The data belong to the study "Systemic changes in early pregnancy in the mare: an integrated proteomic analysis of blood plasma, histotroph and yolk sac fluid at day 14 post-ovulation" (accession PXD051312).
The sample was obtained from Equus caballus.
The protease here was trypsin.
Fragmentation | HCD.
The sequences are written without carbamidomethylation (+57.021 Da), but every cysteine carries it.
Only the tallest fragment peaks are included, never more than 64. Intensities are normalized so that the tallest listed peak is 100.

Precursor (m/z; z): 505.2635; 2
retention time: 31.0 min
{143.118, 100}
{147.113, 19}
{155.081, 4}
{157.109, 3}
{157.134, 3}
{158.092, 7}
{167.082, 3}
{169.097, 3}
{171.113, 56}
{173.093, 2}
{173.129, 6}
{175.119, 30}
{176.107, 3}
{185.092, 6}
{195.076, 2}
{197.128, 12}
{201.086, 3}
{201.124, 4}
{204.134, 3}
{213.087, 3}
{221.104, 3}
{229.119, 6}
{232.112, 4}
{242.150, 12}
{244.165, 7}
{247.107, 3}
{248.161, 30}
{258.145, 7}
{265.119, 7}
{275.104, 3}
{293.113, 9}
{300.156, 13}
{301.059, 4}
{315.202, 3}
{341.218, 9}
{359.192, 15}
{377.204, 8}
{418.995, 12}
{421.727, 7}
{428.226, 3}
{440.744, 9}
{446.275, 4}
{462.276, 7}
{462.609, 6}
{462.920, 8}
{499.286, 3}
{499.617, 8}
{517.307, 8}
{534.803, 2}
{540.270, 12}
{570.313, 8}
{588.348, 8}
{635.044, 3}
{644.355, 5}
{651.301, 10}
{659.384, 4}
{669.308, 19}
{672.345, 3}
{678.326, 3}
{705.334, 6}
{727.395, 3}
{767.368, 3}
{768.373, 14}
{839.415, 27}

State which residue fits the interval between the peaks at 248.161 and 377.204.
The two peaks differ by 129.043; this matches glutamate (E), residue mass 129.043.

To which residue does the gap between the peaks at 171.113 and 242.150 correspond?
The step is 71.037; alanine (A) has residue mass 71.037 and matches it.

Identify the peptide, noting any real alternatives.
AVAVEYETK
Reliability: near certain, 99%

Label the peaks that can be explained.
143.12: a2
147.11: y1
171.11: b2
201.12: int(VE-28)
229.12: int(VE)
242.15: b3
248.16: y2
265.12: int(EY-28)
275.10: int(EY-18)
293.11: int(EY)
300.16: int(AVE)
341.22: b4
359.19: y3-18
377.20: y3
540.27: y4
651.30: y5-18
669.31: y5
768.37: y6
839.42: y7